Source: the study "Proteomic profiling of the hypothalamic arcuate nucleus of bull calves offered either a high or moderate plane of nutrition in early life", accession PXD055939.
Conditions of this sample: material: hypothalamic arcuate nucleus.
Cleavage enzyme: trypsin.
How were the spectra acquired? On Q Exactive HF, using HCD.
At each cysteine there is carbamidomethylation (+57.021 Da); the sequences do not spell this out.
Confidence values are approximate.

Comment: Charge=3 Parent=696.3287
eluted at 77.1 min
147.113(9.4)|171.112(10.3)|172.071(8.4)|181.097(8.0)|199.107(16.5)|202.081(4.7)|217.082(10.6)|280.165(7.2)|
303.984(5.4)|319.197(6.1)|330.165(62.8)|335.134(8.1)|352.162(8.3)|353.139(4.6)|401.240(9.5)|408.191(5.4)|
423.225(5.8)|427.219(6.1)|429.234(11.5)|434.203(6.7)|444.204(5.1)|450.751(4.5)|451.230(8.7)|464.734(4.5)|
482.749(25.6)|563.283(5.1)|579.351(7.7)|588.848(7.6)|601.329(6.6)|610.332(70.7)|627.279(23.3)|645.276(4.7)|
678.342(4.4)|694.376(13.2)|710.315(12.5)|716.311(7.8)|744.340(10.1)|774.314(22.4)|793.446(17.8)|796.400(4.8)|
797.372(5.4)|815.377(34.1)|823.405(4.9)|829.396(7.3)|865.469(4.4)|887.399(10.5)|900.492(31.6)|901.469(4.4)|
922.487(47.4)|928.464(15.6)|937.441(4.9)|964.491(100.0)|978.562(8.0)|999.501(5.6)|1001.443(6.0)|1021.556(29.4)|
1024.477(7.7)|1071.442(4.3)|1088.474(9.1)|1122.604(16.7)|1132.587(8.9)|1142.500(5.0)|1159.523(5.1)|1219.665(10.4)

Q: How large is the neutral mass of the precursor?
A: The value is 2085.964 Da, the product of (m/z − 1.00728) and 3.

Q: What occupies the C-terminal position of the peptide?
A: K = lysine.

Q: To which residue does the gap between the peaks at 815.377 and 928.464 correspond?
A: Gap: 113.087 | Match: leucine or isoleucine (L/I) | Residue mass: 113.084

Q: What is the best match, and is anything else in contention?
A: VPSTETEALASNLM(ox)GM(ox)FEK 99%

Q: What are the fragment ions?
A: 147.113: y1+ | 423.225: y3+ | 444.204: y7++ | 563.283: y5-CH4SO+ | 627.279: y5+ | 645.276: int(PSTETE) | 710.315: y6-CH4SO+ | 744.340: b7+ | 774.314: y6+ | 797.372: b8-H2O+ | 815.377: b8+ | 823.405: y7-CH4SO+ | 887.399: y7+ | 928.464: b9+ | 937.441: y8-CH4SO+ | 999.501: b10+ | 1001.443: y8+ | 1024.477: y9-CH4SO+ | 1071.442: y9-NH3+ | 1088.474: y9+
Apparently also in the isolation window: GNPTVEVDLFTAK, 2+, precursor 695.86. Ions: 172.071: b2+ | 319.197: y3+ | 579.351: y5+ | 694.376: y6+ | 793.446: y7+ | 922.487: y8+ | 1021.556: y9+ | 1122.604: y10+